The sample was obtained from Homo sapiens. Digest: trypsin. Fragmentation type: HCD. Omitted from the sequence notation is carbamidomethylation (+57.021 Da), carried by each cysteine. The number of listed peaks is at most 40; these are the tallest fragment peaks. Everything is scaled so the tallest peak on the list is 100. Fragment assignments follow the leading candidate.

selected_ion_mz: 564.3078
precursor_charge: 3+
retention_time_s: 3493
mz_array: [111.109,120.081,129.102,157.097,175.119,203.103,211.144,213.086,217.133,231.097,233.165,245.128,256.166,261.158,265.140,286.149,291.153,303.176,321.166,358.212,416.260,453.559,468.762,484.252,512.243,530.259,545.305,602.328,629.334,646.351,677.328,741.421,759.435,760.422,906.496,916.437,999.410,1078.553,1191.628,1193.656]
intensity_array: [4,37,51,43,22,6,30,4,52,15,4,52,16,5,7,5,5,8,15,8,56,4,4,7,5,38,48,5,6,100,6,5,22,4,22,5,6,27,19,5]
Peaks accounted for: 175.119 = y1 +R | 303.176 = y2 +Q | 416.260 = y3 +L | 545.305 = y4 +E | 646.351 = y5 +T | 759.435 = y6 +L | 906.496 = y7 +F | 1078.553 = y9 +GD | 1191.628 = y10 +L | 157.097 = b2 +GV | 256.166 = b3 +V | 286.149 = y2-NH3 | 741.421 = y6-H2O | 129.102 = a2 | 203.103 = int(TE-CO) | 213.086 = int(TE-H2O) | 217.133 = int(PF-CO) | 231.097 = int(TE) | 233.165 = int(FL-CO) | 245.128 = int(PF) | 261.158 = int(FL) | 358.212 = int(PFL) | 530.259 = int(PFLGD) | 677.328 = int(PFLGDF) | 120.081 = imm. F
Candidate sequences:
1. GVVPFLGDFLTELQR (confidence 0.99)
Mods: none
Molecular formula: C79H123N19O22
Mass error: -4.4 ppm
Protein match: Ral-GDS-related protein (RGL4, Q8IZJ4)
Protein positions: 388-402
Species: Homo sapiens
Measured neutral mass: 1689.902 Da
Stretches of unproven order: G1-V2, P4-F5, G7-D8